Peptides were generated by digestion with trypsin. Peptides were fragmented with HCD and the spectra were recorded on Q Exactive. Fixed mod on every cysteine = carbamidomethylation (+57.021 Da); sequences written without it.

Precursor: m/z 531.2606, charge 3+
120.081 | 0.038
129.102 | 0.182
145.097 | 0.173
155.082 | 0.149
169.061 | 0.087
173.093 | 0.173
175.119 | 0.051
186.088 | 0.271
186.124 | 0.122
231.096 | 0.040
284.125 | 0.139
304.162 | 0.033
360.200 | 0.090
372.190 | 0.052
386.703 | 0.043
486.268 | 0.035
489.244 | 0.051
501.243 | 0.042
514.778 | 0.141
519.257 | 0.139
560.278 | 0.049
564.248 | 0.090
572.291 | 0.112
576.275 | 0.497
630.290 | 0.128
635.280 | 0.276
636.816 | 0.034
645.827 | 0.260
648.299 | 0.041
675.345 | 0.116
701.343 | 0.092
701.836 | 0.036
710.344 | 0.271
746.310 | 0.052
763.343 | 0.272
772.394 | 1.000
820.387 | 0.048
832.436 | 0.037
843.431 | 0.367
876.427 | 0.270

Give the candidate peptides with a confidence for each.
- ATEFDGKAPVSEQGR	almost certain

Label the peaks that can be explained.
772.394 y7; 576.275 y5; 843.431 y8; 186.088 QG internal; 710.344 y13^2; 645.827 y12^2; 145.097 a2; 173.093 b2; 155.082 b2-H2O; 514.778 y10^2; 284.125 b3-H2O; 186.124 GK internal; 675.345 y6; 572.291 y11^2; 701.343 y13-H2O^2; 360.200 y3; 372.190 DGKA internal; 489.244 y4; 175.119 y1; 820.387 b8; 386.703 y7^2; 231.096 TE internal; 120.081 immonium F; 701.836 y13-NH3^2; 486.268 y9^2; 636.816 y12-H2O^2

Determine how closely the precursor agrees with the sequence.
Against the calculated m/z of 531.2619, the error is -2.4 ppm.

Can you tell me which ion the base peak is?
The signal at m/z 772.394 is annotated y7: the last 7 residues (PVSEQGR), charge 1+.

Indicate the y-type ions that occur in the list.
y1, y3, y4, y5, y6, y7, y8, y9, y10, y11, y12 and y13.

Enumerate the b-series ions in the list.
b2 and b8.